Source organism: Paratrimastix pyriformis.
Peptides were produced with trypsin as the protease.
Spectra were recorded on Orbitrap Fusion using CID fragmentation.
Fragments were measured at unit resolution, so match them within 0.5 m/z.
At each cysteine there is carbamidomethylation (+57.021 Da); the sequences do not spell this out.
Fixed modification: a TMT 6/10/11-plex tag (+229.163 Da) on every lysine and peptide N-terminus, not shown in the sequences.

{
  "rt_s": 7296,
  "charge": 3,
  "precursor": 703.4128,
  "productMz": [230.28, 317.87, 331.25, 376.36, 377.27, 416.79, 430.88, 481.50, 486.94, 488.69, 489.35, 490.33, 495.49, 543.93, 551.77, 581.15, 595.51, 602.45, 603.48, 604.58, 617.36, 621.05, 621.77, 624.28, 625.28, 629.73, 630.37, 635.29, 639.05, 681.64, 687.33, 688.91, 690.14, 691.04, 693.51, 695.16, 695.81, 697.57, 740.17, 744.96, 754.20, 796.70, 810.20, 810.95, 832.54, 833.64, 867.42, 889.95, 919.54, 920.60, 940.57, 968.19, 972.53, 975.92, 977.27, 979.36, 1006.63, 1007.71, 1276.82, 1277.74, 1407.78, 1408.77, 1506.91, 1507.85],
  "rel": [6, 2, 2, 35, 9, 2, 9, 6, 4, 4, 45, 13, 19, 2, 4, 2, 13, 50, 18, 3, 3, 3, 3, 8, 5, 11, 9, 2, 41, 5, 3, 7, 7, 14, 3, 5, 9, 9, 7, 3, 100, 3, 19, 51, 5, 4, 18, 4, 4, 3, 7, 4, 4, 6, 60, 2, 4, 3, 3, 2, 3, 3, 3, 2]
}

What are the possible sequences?
TFRPEEISSMVLIK (0.99)

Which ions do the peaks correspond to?
- 317.87: b3++
- 331.25: b1
- 376.36: y1
- 377.27: y1 13C
- 416.79: y5++
- 430.88: b5++
- 489.35: y2
- 490.33: y2 13C
- 495.49: b6++ or y7-NH3++
- 595.51: b8++
- 602.45: y3
- 603.48: y3 13C
- 617.36: b3-NH3
- 629.73: b9-H2O++
- 639.05: b9++
- 695.81: b10-NH3++ or b10-H2O++
- 697.57: prec-H2O+++
- 754.20: b11++
- 810.20: b12++
- 832.54: y5
- 867.42: b13++
- 919.54: y6
- 920.60: y6 13C
- 972.53: b6-NH3
- 1006.63: y7
- 1007.71: y7 13C
- 1276.82: b9
- 1277.74: b9 13C
- 1407.78: b10
- 1408.77: b10 13C
- 1506.91: b11
- 1507.85: b11 13C

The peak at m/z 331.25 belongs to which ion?
The peak at m/z 331.25 is assigned to b1, which represents the first residue (T), charge 1+.

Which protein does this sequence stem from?
Heat shock cognate 70 kDa protein (PAPYR_3570, A0ABQ8ULX2), residues 117 to 130 (shared; other genes: 1).